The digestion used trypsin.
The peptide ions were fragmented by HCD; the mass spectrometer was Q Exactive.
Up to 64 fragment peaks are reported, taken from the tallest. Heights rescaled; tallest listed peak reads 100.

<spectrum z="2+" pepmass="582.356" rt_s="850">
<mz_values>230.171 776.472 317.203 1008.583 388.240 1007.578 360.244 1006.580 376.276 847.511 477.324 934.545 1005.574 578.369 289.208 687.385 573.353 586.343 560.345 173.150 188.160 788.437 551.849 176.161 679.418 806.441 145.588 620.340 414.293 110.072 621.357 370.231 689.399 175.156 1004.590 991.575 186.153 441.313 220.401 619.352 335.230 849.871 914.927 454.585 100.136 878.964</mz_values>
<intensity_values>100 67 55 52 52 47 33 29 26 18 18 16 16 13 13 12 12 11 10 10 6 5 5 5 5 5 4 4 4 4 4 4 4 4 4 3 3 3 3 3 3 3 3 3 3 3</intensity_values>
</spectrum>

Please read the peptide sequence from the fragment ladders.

A precursor at m/z 582.356 with charge 2+ means a neutral mass of 1162.697 Da.

The y series goes from the C-terminus, and its starting value is water plus a proton (19.018):
y1 376.276: +357.258 = K(+229.16)
y2 477.324: +101.048 = T
y3 578.369: +101.045 = T
y4 679.418: +101.049 = T
y5 776.472: +97.054 = P
y6 847.511: +71.039 = A
Last y ion to MH+: 316.19 = S with the terminal +229.16

Beginning at a proton (1.007), read the b ions from the N-terminus:
b1 317.203: +316.196 = S with the terminal +229.16
b2 388.240: +71.037 = A
b4 586.343: +198.103 = a gap (could be P + T, in either order)
b5 687.385: +101.042 = T
b6 788.437: +101.052 = T
(MH+ - H2O) less the final b ion: 357.26 = K(+229.16)

Match = [+229.1629]-SAPTTTK[+229.1629], mass (calc.) = 1162.696 Da.

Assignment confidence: confident
Assignments: cleaved tag = 230.17, a1 = 289.21, b1 = 317.20, a2 = 360.24, b2-H2O = 370.23, y1 = 376.28, b2 = 388.24, y2 = 477.32, precursor-H2O²⁺ = 573.35, y3 = 578.37, b4 = 586.34, y4 = 679.42, b5 = 687.39, y5 = 776.47, b6 = 788.44, y6 = 847.51